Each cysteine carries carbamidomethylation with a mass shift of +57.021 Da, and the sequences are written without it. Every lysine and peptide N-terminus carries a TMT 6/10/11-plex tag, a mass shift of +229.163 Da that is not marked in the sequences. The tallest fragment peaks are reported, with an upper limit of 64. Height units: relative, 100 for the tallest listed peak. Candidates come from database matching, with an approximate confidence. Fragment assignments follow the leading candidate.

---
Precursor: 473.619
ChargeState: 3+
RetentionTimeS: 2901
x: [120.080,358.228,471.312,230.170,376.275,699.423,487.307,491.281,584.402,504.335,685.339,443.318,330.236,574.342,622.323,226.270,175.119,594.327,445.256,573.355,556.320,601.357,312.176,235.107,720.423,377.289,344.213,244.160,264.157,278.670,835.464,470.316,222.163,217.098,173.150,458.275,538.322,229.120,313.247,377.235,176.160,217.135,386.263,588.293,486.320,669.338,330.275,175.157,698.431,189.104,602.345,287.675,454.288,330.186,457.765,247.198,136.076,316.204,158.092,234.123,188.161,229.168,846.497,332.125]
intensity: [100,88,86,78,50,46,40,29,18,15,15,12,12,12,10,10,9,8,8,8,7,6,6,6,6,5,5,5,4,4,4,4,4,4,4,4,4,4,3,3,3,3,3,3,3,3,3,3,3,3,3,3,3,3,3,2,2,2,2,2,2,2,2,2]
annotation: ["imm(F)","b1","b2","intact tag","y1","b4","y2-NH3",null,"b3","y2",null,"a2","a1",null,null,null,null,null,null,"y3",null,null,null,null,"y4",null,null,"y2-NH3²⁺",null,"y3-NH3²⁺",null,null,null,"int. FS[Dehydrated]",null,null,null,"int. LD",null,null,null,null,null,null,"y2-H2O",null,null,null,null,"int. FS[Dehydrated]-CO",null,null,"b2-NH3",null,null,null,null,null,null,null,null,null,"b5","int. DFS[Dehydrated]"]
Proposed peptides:
1. QLLDFS[Dehydrated]QK | 0.90
Mods: dehydration on S6
Molecular formula: C60[13C]8H109N13[15N]2O17
Intensity explained: 72%
Cleavages seen: 7 of 7
Protein's organism: Homo sapiens
Measured neutral mass: 1417.835 Da
Stretches of unproven order: none

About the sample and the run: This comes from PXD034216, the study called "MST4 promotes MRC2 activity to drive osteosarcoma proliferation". Taxonomy: Homo sapiens. Conditions of this sample: strain: SaOS-2; material: osteosarcoma cells; tmt mix: MST4 overexpression and empty vector control, three replicates each. Cleaved with trypsin. Spectra were acquired by HCD fragmentation; the instrument was Orbitrap Fusion.